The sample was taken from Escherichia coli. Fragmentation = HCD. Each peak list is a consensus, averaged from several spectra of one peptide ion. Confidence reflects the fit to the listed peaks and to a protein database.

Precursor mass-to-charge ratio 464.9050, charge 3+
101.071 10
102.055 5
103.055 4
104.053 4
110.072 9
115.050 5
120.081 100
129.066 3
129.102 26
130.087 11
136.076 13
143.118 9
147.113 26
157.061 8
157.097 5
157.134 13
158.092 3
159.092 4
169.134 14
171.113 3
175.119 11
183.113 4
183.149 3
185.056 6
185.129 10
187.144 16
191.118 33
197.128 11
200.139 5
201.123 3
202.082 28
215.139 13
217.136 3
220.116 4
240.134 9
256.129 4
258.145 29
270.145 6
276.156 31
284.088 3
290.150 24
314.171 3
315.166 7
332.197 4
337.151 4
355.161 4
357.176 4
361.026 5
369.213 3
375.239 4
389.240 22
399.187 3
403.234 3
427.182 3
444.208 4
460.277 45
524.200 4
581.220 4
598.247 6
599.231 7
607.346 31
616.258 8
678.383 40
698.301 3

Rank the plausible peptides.
SNLEDGVAFAIEK
Certainty: 0.99

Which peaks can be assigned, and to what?
147.113: y1 | 276.156: y2 | 389.240: y3 | 460.277: y4 | 607.346: y5 | 678.383: y6 | 202.082: b2 | 315.166: b3 | 444.208: b4 | 616.258: b6 | 129.102: y1-H2O | 130.087: y1-NH3 | 258.145: y2-H2O | 185.056: b2-NH3 | 427.182: b4-NH3 | 598.247: b6-H2O | 599.231: b6-NH3 | 698.301: b7-NH3 | 143.118: VA-CO internal | 157.097: GV internal | 157.134: AI-CO internal | 171.113: VA internal | 185.129: AI internal | 290.150: AFA internal | 314.171: AIE internal | 332.197: FAI internal | 357.176: NLE internal | 403.234: AFAI internal | 102.055: imm. E | 120.081: imm. F

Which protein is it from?
Sugar phosphatase YidA (yidA, P0A8Y5), residues 254 to 266.

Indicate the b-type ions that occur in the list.
b2, b3, b4 and b6.

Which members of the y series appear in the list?
y1, y2, y3, y4, y5 and y6.

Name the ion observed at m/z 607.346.
The peak at m/z 607.346 comes from y5, that is, the last 5 residues (FAIEK), charge 1+.